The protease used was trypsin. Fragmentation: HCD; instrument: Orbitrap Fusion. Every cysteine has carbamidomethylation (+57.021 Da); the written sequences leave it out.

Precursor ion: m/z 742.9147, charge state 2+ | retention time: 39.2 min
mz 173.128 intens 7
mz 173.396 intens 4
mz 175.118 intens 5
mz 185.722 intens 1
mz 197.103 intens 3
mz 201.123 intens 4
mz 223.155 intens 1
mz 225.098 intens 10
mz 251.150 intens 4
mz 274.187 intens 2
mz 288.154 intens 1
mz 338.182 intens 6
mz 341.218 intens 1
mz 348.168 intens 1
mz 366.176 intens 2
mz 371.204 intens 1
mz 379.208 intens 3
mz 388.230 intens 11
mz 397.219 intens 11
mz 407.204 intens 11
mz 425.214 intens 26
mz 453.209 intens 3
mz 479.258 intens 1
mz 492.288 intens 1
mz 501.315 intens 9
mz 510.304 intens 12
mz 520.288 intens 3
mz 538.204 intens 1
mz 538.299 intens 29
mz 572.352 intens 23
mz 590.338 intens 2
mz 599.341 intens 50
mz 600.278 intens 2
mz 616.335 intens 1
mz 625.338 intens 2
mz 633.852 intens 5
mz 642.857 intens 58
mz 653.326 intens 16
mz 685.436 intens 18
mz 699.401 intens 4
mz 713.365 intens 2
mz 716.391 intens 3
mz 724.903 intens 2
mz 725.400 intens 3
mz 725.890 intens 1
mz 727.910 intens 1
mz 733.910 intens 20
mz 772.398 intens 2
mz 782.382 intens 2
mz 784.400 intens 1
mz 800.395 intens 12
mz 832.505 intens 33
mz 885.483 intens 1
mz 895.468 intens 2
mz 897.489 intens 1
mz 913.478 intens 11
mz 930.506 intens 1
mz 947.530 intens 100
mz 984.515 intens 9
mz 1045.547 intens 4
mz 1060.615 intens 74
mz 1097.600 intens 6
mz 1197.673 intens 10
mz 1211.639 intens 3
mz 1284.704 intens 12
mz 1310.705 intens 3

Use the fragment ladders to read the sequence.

The neutral mass is 1483.815 Da for the 2+ precursor at m/z 742.9147.

Start at 19.018 (water plus a proton) and follow the y series from the C-terminus:
y1 175.118: +156.100 = R
y2 274.187: +99.069 = V
y3 388.230: +114.043 = N
y4 501.315: +113.085 = L/I
y5 572.352: +71.037 = A
y6 685.436: +113.084 = L/I
y7 832.505: +147.069 = F
y8 947.530: +115.025 = D
y9 1060.615: +113.085 = L/I
y10 1197.673: +137.058 = H
y11 1284.704: +87.031 = S
Difference between MH+ and the last y ion: 200.12 = a gap, perhaps L/I + S, or T + V

b series, read from the N-terminus, beginning at a proton (1.007):
b2 201.123: +200.116 = a gap, perhaps L/I + S, or T + V
b3 288.154: +87.031 = S
b4 425.214: +137.060 = H
b5 538.299: +113.085 = L/I
b6 653.326: +115.027 = D
b7 800.395: +147.069 = F
b8 913.478: +113.083 = L/I
b9 984.515: +71.037 = A
b10 1097.600: +113.085 = L/I
b11 1211.639: +114.039 = N
b12 1310.705: +99.066 = V
The last b ion falls 156.11 short of MH+ minus water, which corresponds to R

These singly charged ions give only part of the sequence: [200.116 Da]SHLDFLALNVR. Mass does not tell L from I, so L stands for either.

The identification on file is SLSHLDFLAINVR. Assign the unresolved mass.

SL weighs 200.116, for the gap of 200.116.
Total: 1483.815 Da calculated, 1483.815 Da from the precursor.

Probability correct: 99%
Assigned peaks:
- y1, 175.12
- y2, 274.19
- y3, 388.23
- y4, 501.32
- y5, 572.35
- y6, 685.44
- y7, 832.51
- y8, 947.53
- y9, 1060.62
- y10, 1197.67
- y10²⁺, 599.34
- y11, 1284.70
- y11²⁺, 642.86
- y12²⁺, 699.40
- b2, 201.12
- b3, 288.15
- b4, 425.21
- b5, 538.30
- b6, 653.33
- b7, 800.40
- b8, 913.48
- b9, 984.52
- b10, 1097.60
- b11, 1211.64
- b12, 1310.71
- y3-NH3, 371.20
- y8-NH3, 930.51
- y10-H2O²⁺, 590.34
- y11-H2O²⁺, 633.85
- b4-H2O, 407.20
- b5-H2O, 520.29
- b7-H2O, 782.38
- b8-H2O, 895.47
- a2, 173.13
- a4, 397.22
- a5, 510.30
- a7, 772.40
- a8, 885.48
- precursor-H2O²⁺, 733.91
- internal SH-CO, 197.10
- internal HL-CO, 223.16
- internal SH, 225.10
- internal HL, 251.15
- internal LSH, 338.18
- internal HLD, 366.18
- internal SHLD, 453.21